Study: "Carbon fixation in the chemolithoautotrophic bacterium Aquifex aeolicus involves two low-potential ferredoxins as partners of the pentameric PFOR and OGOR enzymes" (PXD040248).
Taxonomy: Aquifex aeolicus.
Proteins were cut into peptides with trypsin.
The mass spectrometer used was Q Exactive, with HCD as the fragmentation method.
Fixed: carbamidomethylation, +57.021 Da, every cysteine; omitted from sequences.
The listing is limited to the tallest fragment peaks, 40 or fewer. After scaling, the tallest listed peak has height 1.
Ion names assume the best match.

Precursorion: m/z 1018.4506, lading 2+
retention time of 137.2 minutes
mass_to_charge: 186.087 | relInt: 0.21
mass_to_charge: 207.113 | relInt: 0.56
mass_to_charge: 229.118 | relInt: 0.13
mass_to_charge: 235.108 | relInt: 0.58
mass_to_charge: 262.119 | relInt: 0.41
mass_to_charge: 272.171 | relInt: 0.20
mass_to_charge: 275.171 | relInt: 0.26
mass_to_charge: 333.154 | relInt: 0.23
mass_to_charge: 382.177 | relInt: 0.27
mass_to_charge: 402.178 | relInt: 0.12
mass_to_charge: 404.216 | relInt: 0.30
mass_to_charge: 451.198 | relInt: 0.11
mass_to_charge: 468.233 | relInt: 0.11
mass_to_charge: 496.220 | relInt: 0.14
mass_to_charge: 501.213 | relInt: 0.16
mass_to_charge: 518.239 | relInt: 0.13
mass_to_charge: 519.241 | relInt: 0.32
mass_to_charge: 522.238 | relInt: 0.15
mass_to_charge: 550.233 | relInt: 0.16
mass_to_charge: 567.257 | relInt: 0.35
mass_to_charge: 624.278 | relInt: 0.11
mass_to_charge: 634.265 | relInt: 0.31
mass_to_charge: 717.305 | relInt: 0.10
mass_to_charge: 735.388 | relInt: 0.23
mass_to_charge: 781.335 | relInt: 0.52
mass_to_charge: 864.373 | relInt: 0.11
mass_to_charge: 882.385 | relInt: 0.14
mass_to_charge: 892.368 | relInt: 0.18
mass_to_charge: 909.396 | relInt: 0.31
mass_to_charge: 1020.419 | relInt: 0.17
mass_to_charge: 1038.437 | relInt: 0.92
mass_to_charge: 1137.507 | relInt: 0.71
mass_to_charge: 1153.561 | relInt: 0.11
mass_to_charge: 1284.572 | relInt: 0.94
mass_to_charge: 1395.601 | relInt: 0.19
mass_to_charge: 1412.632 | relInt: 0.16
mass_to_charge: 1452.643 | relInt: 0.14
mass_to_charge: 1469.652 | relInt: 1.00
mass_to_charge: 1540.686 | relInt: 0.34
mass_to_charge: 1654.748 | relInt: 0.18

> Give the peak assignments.
275.171 -> y3; 404.216 -> y4; 519.241 -> y5; 634.265 -> y6; 781.335 -> y7; 909.396 -> y8; 1038.437 -> y9; 1137.507 -> y10; 1284.572 -> y11; 1412.632 -> y12; 1469.652 -> y13; 1540.686 -> y14; 1654.748 -> y15; 235.108 -> b2; 382.177 -> b3; 496.220 -> b4; 567.257 -> b5; 624.278 -> b6; 892.368 -> y8-NH3; 1020.419 -> y9-H2O; 1395.601 -> y12-NH3; 550.233 -> b5-NH3; 882.385 -> b8-NH3; 207.113 -> a2; 186.087 -> int. NA; 229.118 -> int. VE; 262.119 -> int. FN; 333.154 -> int. FNA

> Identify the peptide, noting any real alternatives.
SFFNAGQFVEQFDDEGAK - 99%

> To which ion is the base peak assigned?
The annotation at m/z 1469.652 is y13, which stands for the last 13 residues (GQFVEQFDDEGAK), charge 1+.

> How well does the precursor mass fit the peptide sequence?
That is an error of -4.6 ppm, since the calculated m/z is 1018.4552.

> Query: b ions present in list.
b2, b3, b4, b5 and b6.

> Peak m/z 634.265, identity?
That peak, m/z 634.265, is y6: the last 6 residues (DDEGAK), charge 1+.